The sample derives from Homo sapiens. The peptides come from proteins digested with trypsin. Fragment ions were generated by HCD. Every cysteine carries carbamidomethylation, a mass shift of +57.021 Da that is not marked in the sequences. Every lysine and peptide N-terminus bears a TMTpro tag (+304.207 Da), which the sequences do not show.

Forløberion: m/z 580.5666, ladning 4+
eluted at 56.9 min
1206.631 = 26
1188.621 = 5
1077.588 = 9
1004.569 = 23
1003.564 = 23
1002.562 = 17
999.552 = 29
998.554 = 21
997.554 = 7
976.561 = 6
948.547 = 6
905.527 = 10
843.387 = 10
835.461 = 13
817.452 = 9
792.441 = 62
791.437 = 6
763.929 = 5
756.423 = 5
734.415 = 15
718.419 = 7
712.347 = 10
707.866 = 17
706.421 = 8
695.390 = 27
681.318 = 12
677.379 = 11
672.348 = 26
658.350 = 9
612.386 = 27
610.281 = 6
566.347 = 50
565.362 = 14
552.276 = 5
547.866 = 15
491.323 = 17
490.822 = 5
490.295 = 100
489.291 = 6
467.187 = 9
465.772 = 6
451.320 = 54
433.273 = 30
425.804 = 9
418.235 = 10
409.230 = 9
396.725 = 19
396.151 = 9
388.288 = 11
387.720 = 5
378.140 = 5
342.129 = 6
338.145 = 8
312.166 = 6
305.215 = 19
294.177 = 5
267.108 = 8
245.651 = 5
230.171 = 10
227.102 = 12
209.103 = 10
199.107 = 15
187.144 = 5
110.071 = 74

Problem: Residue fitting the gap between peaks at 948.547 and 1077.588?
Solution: The spacing comes out at 129.041. That corresponds to glutamate (E), residue mass 129.043.

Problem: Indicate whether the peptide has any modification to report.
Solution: None.

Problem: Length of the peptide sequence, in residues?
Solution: Number of residues: 15.

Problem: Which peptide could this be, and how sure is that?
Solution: QGPFTLEEHALPEDK (near certain)

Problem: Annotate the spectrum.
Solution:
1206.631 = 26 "b8"
1188.621 = 5 "b8-H2O"
1077.588 = 9 "b7"
1004.569 = 23 "unassigned"
1003.564 = 23 "unassigned"
1002.562 = 17 "unassigned"
999.552 = 29 "unassigned"
998.554 = 21 "unassigned"
997.554 = 7 "unassigned"
976.561 = 6 "y6"
948.547 = 6 "b6"
905.527 = 10 "y5"
843.387 = 10 "unassigned"
835.461 = 13 "b5"
817.452 = 9 "b5-H2O"
792.441 = 62 "y4"
791.437 = 6 "unassigned"
763.929 = 5 "unassigned"
756.423 = 5 "unassigned"
734.415 = 15 "b4"
718.419 = 7 "unassigned"
712.347 = 10 "unassigned"
707.866 = 17 "b10++"
706.421 = 8 "a4"
695.390 = 27 "y3"
681.318 = 12 "unassigned"
677.379 = 11 "y3-H2O"
672.348 = 26 "b9++"
658.350 = 9 "unassigned"
612.386 = 27 "unassigned"
610.281 = 6 "unassigned"
566.347 = 50 "y2"
565.362 = 14 "unassigned"
552.276 = 5 "unassigned"
547.866 = 15 "unassigned"
491.323 = 17 "unassigned"
490.822 = 5 "unassigned"
490.295 = 100 "b2"
489.291 = 6 "unassigned"
467.187 = 9 "EEHA internal"
465.772 = 6 "unassigned"
451.320 = 54 "y1"
433.273 = 30 "b1"
425.804 = 9 "unassigned"
418.235 = 10 "unassigned"
409.230 = 9 "unassigned"
396.725 = 19 "y4++"
396.151 = 9 "EEH internal"
388.288 = 11 "unassigned"
387.720 = 5 "y4-H2O++"
378.140 = 5 "EEH-H2O internal"
342.129 = 6 "PED internal"
338.145 = 8 "EHA internal"
312.166 = 6 "unassigned"
305.215 = 19 "intact tag"
294.177 = 5 "unassigned"
267.108 = 8 "EH internal"
245.651 = 5 "unassigned"
230.171 = 10 "unassigned"
227.102 = 12 "PE internal"
209.103 = 10 "HA internal"
199.107 = 15 "PE-CO internal"
187.144 = 5 "unassigned"
110.071 = 74 "imm. H"

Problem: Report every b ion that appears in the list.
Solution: b1, b2, b4, b5, b6, b7, b8, b9 and b10.

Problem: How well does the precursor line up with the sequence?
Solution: Referenced to the computed m/z of 580.5674, the error is -1.3 ppm.

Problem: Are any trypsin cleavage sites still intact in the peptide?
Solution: Missed cleavages: none.

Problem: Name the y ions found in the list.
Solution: y1, y2, y3, y4, y5 and y6.